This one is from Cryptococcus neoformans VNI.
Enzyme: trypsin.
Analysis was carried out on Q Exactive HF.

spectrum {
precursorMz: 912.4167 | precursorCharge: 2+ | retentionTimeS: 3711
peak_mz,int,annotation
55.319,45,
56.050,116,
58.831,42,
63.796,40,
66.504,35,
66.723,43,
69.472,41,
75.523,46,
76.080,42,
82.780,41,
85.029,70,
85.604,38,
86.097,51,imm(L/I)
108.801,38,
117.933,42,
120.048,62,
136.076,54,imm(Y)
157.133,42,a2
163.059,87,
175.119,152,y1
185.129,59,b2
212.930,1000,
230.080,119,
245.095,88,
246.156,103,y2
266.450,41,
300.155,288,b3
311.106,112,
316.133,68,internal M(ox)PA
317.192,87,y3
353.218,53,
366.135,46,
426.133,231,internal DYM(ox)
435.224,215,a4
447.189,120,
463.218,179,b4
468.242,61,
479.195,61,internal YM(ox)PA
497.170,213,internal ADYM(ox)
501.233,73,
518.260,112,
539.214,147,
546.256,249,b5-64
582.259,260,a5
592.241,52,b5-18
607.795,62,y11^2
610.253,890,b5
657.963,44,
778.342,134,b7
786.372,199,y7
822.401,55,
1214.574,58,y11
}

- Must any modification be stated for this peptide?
  Yes, the peptide is modified: oxidation on M5.

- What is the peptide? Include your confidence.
  LADYM(ox)PAPYPNEEAAR (99%)

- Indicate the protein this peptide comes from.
  quinol--cytochrome-c reductase (CNAG_05909, J9VUE0), residues 158 to 173.

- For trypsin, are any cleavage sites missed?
  There are none.